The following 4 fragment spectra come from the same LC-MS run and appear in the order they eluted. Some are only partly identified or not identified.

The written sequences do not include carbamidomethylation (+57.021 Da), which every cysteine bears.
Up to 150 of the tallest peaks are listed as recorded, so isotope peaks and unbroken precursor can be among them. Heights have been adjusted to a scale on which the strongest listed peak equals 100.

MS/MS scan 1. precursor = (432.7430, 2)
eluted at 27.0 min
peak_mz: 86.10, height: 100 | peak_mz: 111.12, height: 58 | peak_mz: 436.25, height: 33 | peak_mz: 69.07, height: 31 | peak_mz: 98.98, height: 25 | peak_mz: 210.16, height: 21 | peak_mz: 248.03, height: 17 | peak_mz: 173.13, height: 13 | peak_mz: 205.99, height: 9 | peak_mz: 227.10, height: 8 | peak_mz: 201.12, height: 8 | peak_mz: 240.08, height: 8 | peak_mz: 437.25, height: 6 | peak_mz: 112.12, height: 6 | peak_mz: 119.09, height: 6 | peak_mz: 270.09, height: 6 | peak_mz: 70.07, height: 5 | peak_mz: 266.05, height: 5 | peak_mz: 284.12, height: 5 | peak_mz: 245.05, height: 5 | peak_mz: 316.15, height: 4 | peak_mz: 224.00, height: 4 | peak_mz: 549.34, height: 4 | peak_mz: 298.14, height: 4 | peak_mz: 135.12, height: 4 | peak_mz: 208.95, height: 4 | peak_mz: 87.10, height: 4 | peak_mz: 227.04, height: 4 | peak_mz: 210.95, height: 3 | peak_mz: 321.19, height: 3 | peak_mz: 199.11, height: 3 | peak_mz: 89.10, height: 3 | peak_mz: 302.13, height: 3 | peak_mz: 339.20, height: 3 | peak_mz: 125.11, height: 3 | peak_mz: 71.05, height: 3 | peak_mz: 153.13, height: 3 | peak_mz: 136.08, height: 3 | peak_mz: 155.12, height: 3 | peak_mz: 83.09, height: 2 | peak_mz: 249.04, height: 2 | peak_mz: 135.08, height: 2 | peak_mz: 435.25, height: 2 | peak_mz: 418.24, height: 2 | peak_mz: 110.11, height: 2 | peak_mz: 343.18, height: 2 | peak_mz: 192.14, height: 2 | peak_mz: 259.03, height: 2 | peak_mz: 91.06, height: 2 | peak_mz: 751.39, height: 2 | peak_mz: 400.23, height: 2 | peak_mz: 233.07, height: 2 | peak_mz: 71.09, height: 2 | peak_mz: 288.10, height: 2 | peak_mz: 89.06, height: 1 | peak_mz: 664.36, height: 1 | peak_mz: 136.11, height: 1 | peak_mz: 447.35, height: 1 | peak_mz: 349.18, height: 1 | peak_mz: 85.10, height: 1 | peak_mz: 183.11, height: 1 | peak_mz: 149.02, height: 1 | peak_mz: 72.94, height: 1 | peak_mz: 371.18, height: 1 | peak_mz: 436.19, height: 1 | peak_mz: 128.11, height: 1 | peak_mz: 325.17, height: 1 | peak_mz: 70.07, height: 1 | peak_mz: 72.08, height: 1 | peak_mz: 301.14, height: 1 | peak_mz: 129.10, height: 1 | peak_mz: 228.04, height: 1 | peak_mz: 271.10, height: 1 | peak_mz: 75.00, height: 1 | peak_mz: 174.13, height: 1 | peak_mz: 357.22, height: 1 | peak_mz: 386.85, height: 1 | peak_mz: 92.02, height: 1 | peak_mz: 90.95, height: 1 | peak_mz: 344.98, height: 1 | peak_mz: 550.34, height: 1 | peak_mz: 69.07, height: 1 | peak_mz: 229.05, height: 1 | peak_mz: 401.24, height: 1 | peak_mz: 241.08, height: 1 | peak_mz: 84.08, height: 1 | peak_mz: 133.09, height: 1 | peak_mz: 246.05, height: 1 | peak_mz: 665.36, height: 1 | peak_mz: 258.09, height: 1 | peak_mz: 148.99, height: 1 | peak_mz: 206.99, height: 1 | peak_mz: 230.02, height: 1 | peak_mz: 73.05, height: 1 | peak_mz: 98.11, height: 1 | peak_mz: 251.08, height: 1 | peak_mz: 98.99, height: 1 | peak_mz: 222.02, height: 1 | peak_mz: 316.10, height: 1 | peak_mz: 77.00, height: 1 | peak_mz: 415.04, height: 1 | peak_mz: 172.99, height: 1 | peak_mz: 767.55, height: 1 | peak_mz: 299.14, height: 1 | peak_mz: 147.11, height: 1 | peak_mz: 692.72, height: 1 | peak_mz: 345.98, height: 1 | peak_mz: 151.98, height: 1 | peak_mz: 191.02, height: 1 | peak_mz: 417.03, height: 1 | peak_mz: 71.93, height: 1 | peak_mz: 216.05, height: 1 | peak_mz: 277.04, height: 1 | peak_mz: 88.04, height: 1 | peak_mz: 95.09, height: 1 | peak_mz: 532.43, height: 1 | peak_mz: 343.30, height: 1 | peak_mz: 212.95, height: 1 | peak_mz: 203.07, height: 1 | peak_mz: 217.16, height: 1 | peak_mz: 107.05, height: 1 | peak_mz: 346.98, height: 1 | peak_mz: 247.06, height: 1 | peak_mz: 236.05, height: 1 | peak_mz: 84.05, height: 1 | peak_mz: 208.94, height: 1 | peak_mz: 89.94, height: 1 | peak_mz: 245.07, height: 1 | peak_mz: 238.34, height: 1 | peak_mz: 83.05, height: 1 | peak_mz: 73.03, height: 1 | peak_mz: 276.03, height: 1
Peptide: LSDIPEGK[Label:13C(6)]
Probability: 0.99
Alternatives: -
Molecular formula: C31[13C]6H63N9O14
Calculated monoisotopic mass: 863.4696 Da
Matched intensity: 47%
Backbone bonds with an ion: 7 of 7
Fragment ions: y1 +K[Label:13C(6)] = 153.13 | y2 +G = 210.16 | y3 +E = 339.20 | y4 +P = 436.25 | y5 +I = 549.34 | y6 +D = 664.36 | y7 +S = 751.39 | b2 +LS = 201.12 | b3 +D = 316.15 | y1-18 = 135.12 | y1-17 = 136.11 | y2-18 = 192.14 | y3-18 = 321.19 | y4-18 = 418.24 | b2-18 = 183.11 | b3-18 = 298.14 | a2 = 173.13 | int(PE-28) = 199.11 | int(SD) = 203.07 | int(PE) = 227.10 | int(PEG) = 284.12 | P immonium = 70.07 | E-18 immonium = 84.05 | L/I immonium = 86.10 | D immonium = 88.04 | L/I immonium isotope = 87.10 | a2 isotope = 174.13 | b3-18 isotope = 299.14 | y4 isotope = 437.25 | y5 isotope = 550.34 | y6 isotope = 665.36

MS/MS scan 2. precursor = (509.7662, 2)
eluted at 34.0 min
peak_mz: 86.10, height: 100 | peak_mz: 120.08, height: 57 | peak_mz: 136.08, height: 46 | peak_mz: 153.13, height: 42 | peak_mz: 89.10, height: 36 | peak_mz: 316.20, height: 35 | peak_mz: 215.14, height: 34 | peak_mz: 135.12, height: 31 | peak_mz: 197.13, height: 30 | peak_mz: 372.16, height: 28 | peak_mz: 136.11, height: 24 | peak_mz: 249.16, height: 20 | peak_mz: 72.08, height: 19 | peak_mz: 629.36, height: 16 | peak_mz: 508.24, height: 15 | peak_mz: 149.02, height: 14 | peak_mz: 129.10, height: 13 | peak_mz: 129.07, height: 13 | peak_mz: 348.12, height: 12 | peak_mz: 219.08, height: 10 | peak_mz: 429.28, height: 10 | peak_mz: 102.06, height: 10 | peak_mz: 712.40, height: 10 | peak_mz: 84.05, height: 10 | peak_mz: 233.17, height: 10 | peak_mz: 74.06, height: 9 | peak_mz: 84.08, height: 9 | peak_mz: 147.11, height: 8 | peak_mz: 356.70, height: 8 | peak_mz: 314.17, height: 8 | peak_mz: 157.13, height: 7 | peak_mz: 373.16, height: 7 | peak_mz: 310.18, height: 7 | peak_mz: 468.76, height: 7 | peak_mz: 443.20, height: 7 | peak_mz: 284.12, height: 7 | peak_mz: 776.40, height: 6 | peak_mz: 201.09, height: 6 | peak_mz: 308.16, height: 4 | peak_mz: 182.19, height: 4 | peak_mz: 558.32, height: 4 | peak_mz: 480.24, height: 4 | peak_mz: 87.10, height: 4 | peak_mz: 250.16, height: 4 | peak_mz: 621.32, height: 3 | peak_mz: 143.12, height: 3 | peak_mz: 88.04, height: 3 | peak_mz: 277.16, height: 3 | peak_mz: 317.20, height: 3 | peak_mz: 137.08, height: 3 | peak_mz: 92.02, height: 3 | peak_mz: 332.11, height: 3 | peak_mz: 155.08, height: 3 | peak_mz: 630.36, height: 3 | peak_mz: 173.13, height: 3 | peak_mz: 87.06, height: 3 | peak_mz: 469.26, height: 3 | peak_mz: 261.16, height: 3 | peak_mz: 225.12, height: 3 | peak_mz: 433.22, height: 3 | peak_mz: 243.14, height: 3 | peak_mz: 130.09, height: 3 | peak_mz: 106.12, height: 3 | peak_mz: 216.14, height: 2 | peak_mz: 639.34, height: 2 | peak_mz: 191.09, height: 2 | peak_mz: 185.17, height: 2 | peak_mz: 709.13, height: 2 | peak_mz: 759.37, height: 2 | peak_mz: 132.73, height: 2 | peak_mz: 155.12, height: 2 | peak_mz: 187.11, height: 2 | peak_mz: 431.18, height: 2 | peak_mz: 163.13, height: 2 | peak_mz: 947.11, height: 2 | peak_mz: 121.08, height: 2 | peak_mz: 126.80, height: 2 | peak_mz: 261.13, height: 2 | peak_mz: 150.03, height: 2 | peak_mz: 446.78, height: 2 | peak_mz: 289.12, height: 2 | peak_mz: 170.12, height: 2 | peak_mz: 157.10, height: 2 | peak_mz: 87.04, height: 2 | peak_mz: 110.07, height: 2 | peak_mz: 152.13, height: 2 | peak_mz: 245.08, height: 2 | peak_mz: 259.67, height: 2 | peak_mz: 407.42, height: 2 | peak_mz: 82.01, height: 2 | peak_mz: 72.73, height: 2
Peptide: EIM[Oxidation]AEIYK[Label:13C(6)]
Probability: 0.99
Alternatives: -
Molecular formula: C39[13C]6H73N9O15S
Calculated monoisotopic mass: 1017.5148 Da
Matched intensity: 58%
Backbone bonds with an ion: 6 of 7
Fragment ions: y1 +K[Label:13C(6)] = 153.13 | y2 +Y = 316.20 | y3 +I = 429.28 | y4 +E = 558.32 | y5 +A = 629.36 | y6 +M[Oxidation] = 776.40 | b2 +EI = 243.14 | y1-18 = 135.12 | y1-17 = 136.11 | y6-64 = 712.40 | y6-17 = 759.37 | b2-18 = 225.12 | b3-18 = 372.16 | b4-18 = 443.20 | a1 = 102.06 | a2 = 215.14 | int(M[Oxidation]A-28) = 191.09 | int(AE) = 201.09 | int(M[Oxidation]A) = 219.08 | int(IY-28) = 249.16 | int(IY) = 277.16 | int(AEI) = 314.17 | int(M[Oxidation]AE) = 348.12 | E-18 immonium = 84.05 | L/I immonium = 86.10 | Y immonium = 136.08 | L/I immonium isotope = 87.10 | Y immonium isotope = 137.08 | a2 isotope = 216.14 | int(IY-28) isotope = 250.16 | y2 isotope = 317.20 | b3-18 isotope = 373.16

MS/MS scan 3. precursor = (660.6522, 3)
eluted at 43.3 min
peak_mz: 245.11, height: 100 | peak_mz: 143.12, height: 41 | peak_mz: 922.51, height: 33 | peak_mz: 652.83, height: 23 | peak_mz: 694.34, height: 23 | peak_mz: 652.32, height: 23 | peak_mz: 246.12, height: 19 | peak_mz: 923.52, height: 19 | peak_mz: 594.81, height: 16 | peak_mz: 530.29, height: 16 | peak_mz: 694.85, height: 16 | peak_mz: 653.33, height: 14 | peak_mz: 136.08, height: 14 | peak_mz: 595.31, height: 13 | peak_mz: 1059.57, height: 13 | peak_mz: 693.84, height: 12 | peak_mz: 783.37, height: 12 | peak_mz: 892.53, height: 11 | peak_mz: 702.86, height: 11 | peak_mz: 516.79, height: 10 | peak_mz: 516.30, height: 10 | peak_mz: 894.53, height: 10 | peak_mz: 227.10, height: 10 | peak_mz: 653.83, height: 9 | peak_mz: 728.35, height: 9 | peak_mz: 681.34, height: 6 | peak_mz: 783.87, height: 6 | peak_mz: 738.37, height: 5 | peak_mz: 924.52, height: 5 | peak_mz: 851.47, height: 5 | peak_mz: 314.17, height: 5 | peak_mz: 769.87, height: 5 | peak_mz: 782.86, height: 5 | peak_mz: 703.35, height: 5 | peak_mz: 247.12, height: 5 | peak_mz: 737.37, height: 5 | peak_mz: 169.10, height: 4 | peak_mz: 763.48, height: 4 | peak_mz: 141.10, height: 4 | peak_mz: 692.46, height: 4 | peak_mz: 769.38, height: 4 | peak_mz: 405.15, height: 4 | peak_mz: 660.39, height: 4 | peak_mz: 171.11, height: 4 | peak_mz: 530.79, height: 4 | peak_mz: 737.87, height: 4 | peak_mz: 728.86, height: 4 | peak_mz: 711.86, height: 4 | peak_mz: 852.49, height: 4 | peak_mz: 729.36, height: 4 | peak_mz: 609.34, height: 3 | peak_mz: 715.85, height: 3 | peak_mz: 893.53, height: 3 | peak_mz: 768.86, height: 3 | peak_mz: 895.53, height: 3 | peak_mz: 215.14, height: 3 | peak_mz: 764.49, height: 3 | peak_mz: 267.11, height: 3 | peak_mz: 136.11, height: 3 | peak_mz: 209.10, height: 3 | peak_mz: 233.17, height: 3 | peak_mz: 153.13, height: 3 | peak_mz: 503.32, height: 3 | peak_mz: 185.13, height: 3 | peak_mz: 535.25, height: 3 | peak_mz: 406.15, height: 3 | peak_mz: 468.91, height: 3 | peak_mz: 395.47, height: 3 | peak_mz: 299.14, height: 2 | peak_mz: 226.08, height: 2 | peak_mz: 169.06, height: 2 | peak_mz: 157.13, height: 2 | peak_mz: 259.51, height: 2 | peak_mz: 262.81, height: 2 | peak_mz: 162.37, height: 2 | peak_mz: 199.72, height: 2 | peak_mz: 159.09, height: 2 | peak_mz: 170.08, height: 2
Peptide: GIPAGNLRELAHEDTCPE picked at isotope +1
Probability: 0.60
Alternatives: other (confidence 0.40)
Fragment ions: y2 +PE = 245.11 | y3 +C = 405.15 | b2 +GI = 171.11 | b14^2 = 737.37 | y2-18 = 227.10 | y13-18^2 = 783.37 | a2 = 143.12 | int(ELA) = 314.17 | int(PAGNLR) = 609.34 | y2 isotope = 246.12 | y2 2nd isotope = 247.12 | y13-18^2 isotope = 783.87

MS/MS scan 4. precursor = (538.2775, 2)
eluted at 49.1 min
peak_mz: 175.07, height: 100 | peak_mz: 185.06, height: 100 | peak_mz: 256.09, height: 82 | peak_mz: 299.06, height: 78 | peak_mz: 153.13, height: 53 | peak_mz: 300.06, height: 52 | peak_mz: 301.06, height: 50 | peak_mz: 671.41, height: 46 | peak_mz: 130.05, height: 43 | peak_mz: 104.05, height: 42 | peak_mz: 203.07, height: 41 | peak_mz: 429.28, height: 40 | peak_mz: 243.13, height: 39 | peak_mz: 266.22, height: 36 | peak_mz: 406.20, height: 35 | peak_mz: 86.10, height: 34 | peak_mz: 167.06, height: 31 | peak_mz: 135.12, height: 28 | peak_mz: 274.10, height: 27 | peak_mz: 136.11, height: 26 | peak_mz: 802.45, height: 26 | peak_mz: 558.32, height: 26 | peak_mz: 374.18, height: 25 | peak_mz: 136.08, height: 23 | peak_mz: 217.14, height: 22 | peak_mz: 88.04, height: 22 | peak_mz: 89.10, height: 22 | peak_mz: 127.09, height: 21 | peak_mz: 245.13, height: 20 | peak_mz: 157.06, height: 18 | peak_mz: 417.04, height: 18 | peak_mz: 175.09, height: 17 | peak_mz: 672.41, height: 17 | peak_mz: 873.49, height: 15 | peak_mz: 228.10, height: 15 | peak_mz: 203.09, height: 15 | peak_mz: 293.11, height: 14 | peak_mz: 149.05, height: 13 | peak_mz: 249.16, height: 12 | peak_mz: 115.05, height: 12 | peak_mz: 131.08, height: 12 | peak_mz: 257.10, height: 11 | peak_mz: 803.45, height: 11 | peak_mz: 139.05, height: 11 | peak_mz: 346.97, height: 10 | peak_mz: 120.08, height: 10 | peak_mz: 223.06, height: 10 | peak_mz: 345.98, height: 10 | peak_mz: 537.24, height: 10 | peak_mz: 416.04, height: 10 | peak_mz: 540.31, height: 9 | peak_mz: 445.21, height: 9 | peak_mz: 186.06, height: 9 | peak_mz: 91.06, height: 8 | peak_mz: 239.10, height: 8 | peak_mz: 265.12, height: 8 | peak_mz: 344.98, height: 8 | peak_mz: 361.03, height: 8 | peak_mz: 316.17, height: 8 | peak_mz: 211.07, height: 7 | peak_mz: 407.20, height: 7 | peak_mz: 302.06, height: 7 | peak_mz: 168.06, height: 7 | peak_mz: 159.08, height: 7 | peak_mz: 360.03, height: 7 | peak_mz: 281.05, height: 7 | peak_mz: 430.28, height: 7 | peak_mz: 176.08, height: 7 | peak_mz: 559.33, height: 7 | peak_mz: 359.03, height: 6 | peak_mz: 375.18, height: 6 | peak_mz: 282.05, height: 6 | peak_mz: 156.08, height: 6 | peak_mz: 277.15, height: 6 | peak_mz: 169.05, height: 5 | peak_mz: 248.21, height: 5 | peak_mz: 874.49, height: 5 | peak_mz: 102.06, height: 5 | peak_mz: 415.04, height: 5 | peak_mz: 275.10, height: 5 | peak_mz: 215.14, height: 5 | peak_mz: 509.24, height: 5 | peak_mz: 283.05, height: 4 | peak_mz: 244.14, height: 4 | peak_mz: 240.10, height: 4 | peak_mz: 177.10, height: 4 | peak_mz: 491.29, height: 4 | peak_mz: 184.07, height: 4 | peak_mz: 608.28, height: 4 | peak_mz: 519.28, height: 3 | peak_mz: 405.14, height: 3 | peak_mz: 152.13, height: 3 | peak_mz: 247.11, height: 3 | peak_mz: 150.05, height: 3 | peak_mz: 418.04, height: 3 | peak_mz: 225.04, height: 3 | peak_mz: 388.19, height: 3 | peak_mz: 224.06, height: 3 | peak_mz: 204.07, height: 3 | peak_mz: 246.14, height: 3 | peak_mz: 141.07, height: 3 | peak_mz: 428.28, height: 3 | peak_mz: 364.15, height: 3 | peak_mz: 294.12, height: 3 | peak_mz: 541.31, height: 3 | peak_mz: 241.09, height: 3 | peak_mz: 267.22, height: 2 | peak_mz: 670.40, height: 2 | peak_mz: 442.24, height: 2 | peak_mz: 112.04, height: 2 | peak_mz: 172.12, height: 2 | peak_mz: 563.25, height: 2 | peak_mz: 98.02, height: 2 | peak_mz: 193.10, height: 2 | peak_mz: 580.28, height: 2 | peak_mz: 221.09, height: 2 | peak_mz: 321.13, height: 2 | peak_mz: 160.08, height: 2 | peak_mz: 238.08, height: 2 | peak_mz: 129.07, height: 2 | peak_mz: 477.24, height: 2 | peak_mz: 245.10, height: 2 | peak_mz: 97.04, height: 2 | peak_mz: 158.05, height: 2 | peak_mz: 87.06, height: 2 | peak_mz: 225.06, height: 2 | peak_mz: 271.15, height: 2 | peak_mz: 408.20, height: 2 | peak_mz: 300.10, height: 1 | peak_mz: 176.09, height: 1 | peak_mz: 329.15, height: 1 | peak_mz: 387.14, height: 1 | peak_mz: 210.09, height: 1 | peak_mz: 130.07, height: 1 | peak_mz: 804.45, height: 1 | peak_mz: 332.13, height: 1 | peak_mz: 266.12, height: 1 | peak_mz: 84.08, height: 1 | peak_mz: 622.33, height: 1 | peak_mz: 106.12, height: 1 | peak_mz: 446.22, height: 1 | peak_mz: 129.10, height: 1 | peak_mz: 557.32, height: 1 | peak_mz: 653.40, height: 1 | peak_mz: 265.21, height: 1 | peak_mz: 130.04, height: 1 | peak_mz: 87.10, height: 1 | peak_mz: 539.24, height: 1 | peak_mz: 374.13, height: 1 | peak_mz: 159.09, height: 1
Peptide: DSAMLEYLK[Label:13C(6)]
Probability: 0.99
Alternatives: -
Molecular formula: C41[13C]6H76N10O16S
Calculated monoisotopic mass: 1074.5363 Da
Matched intensity: 65%
Backbone bonds with an ion: 7 of 8
Fragment ions: y1 +K[Label:13C(6)] = 153.13 | y2 +L = 266.22 | y3 +Y = 429.28 | y4 +E = 558.32 | y5 +L = 671.41 | y6 +M = 802.45 | y7 +A = 873.49 | b2 +DS = 203.07 | b3 +A = 274.10 | b4 +M = 405.14 | y1-18 = 135.12 | y1-17 = 136.11 | y2-18 = 248.21 | y4-18 = 540.31 | y4-17^2 = 271.15 | y5-18 = 653.40 | b2-18 = 185.06 | b3-18 = 256.09 | b4-18 = 387.14 | a1 = 88.04 | a2 = 175.07 | int(SA-28) = 131.08 | int(SA-18) = 141.07 | int(SA) = 159.08 | int(AM-28) = 175.09 | int(AM) = 203.09 | int(LE-28) = 215.14 | int(ML-28) = 217.14 | int(LE) = 243.13 | int(ML) = 245.13 | int(YL-28) = 249.16 | int(EY-28) = 265.12 | int(EY-18) = 275.10 | int(YL) = 277.15 | int(EY) = 293.11 | int(AML) = 316.17 | int(MLE) = 374.18 | int(LEY-18) = 388.19 | int(LEY) = 406.20 | int(AMLE) = 445.21 | int(LEYL) = 519.28 | int(MLEY) = 537.24 | L/I immonium = 86.10 | E immonium = 102.06 | M immonium = 104.05 | Y immonium = 136.08 | L/I immonium isotope = 87.10 | int(SA) isotope = 160.08 | a2 isotope = 176.08 | int(AM-28) isotope = 176.09 | b2-18 isotope = 186.06 | b2 isotope = 204.07 | int(LE) isotope = 244.14 | int(ML) isotope = 246.14 | b3-18 isotope = 257.10 | int(EY-28) isotope = 266.12 | y2 isotope = 267.22 | int(EY) isotope = 294.12 | int(MLE) isotope = 375.18 | int(LEY) isotope = 407.20 | int(LEY) 2nd isotope = 408.20 | y3 isotope = 430.28 | int(AMLE) isotope = 446.22 | y4-18 isotope = 541.31 | y4 isotope = 559.33 | y5 isotope = 672.41 | y6 isotope = 803.45 | y6 2nd isotope = 804.45 | y7 isotope = 874.49

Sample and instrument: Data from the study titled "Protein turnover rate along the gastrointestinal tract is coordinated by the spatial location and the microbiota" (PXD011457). The material is from Mus musculus. The peptides result from digestion with trypsin. The peptide ions were fragmented by HCD.